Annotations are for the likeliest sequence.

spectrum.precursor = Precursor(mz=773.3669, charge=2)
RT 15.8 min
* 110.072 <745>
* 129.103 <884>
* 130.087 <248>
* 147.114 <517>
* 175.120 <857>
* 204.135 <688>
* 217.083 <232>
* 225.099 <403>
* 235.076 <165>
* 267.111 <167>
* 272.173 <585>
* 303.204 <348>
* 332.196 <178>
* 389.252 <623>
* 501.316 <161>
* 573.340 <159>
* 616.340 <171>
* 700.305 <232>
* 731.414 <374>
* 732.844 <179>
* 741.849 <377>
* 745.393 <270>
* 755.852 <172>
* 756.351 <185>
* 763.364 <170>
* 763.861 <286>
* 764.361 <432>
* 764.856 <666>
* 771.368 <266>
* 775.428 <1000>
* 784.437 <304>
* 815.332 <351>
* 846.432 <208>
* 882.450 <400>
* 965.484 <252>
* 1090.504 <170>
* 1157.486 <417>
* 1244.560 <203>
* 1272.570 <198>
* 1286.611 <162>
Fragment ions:
y1 175.12
b2-18 225.10
y3 389.25
b6 700.31
y6 731.41
parent-18(2+) 764.36
parent-17(2+) 764.86
b7 815.33
y7 846.43
y9 1090.50
b10 1157.49
y11-17 1286.61
Potential peptides:
1. NQGREDDNIDTIR (prob. 0.90)
Modified residues: none; Chemical formula: C60H100N22O26; Matched intensity: 34%; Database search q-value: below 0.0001; Precursor neutral mass: 1544.719 Da; Order not shown by the fragments: N1-R4, E5-D6, N8-D10, T11-I12

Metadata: enzyme=trypsin. The data were collected using HCD fragmentation.